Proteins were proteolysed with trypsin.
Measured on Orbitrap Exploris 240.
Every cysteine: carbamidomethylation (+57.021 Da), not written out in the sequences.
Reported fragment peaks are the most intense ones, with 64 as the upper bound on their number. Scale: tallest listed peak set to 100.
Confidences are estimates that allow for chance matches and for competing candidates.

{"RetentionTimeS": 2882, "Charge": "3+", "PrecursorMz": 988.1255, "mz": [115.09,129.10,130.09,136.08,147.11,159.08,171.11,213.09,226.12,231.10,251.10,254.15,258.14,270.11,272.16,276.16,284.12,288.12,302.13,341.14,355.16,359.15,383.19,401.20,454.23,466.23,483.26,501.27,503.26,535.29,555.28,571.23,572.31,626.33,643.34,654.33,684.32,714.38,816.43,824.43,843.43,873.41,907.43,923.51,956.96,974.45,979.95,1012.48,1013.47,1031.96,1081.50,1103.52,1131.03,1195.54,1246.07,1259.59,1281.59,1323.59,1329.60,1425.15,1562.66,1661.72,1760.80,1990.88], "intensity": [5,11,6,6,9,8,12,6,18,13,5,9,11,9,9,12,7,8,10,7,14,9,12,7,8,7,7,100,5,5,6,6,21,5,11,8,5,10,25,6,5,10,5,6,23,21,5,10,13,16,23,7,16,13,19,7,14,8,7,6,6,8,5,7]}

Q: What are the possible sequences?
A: IGTEATEVVDSDRPYPEEMEAAAPQEK
Confidence: near certain, 99%

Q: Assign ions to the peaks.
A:
- y1-H2O, 129.10
- y1-NH3, 130.09
- imm Y, 136.08
- y1, 147.11
- int GT, 159.08
- b2, 171.11
- int TE-H2O, 213.09
- int PQ, 226.12
- int TE, 231.10
- b3-H2O, 254.15
- y2-H2O, 258.14
- int GTE-H2O, 270.11
- b3, 272.16
- y2, 276.16
- int TEA-H2O, 284.12
- int GTE, 288.12
- int TEA, 302.13
- b4-H2O, 383.19
- b4, 401.20
- b5-H2O, 454.23
- y4-H2O, 483.26
- y4, 501.27
- b6-H2O, 555.28
- y5, 572.31
- y6, 643.34
- b7-H2O, 684.32
- y7, 714.38
- y8, 843.43
- y15^2, 873.41
- y9, 974.45
- y18^2, 1031.96
- y19^2, 1081.50
- y10, 1103.52
- y20^2, 1131.03
- y21^2, 1195.54
- y22^2, 1246.07
- y23^2, 1281.59
- y12, 1329.60
- y26^2, 1425.15

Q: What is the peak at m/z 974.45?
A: m/z: 974.45 | Ion: y9 | Description: the last 9 residues (MEAAAPQEK), charge 1+

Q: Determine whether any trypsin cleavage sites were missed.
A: No site was missed.

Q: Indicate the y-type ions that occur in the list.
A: y1, y2, y4, y5, y6, y7, y8, y9, y10, y12, y15, y18, y19, y20, y21, y22, y23 and y26.